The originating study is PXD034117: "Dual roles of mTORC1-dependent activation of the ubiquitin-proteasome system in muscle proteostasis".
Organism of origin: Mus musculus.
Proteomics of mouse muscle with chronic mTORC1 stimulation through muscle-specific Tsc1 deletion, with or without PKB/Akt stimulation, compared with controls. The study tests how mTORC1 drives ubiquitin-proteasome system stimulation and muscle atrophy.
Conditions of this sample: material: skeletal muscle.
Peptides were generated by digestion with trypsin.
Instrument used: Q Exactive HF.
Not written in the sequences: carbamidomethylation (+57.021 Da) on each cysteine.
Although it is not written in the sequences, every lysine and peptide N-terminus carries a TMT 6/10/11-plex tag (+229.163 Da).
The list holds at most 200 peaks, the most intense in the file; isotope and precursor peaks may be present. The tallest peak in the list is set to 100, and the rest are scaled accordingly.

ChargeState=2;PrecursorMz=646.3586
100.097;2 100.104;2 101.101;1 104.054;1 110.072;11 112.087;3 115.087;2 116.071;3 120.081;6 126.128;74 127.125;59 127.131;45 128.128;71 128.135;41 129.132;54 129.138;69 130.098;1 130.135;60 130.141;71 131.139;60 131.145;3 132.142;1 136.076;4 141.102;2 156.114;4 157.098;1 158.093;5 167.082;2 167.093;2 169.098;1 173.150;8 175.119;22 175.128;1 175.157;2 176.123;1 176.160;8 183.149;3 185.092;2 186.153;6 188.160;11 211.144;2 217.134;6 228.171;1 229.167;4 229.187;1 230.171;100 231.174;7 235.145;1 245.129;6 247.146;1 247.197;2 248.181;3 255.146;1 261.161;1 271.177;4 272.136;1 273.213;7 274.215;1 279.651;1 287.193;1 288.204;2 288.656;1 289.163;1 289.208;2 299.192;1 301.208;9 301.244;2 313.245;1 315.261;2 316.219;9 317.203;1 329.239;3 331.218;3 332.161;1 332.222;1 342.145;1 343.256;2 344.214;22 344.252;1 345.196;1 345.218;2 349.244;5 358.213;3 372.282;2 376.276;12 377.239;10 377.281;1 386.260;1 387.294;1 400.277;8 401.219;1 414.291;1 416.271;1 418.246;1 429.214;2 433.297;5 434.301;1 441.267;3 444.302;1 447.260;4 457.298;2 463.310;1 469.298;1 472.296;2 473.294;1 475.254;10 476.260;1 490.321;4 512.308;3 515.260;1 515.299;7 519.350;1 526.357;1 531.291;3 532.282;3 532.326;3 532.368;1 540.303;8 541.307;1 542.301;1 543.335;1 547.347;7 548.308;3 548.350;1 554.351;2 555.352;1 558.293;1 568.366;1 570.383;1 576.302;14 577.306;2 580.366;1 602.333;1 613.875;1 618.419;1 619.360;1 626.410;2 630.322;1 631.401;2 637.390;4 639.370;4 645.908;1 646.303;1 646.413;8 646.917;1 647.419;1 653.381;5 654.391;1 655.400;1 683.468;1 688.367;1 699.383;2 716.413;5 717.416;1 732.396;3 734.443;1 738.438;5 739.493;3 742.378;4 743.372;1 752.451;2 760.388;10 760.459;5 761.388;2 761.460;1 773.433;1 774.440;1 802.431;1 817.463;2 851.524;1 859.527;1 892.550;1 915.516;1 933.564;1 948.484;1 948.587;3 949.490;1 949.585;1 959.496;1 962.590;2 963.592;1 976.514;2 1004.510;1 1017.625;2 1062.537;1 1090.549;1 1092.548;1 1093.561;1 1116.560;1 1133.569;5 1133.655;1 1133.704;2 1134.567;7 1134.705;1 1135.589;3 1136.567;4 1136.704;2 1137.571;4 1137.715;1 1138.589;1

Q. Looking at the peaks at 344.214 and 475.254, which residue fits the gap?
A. The step is 131.040; methionine (M) has residue mass 131.040 and matches it.

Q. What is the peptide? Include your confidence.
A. NMTPSPFLR
Match confidence: confident

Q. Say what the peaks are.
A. 104.05 = M immonium, 112.09 = R-NH3 immonium, 120.08 = F immonium, 126.13 = reporter, 127.13 = reporter, 127.13 = reporter, 128.13 = reporter, 128.14 = reporter, 129.13 = reporter, 129.14 = reporter, 130.14 = reporter, 130.14 = reporter, 131.14 = reporter, 131.15 = reporter, 132.14 = reporter iso1, 158.09 = y1-NH3, 175.12 = y1, 176.12 = y1 iso1, 230.17 = cleaved tag, 231.17 = cleaved tag iso1, 271.18 = y2-NH3, 288.20 = y2, 316.22 = a1, 332.16 = int(SPF), 344.21 = b1, 345.22 = b1 iso1, 358.21 = int(PFL), 418.25 = y3-NH3, 429.21 = int(PSPF), 447.26 = a2, 475.25 = b2, 476.26 = b2 iso1, 515.30 = y4-NH3, 532.33 = y4, 542.30 = int(PSPFL), 548.31 = a3, 558.29 = b3-H2O, 576.30 = b3, 577.31 = b3 iso1, 602.33 = y5-NH3, 619.36 = y5, 699.38 = y6-NH3, 716.41 = y6, 717.42 = y6 iso1, 732.40 = a5, 742.38 = b5-H2O, 760.39 = b5, 761.39 = b5 iso1, 817.46 = y7, 976.51 = a7, 1004.51 = b7
Apparently also in the isolation window: NPITGFGK [z=2] - 376.28 = y1, 433.30 = y2, 441.27 = b2, 554.35 = b3, 580.37 = y3, 637.39 = y4, 655.40 = b4, 738.44 = y5, 851.52 = y6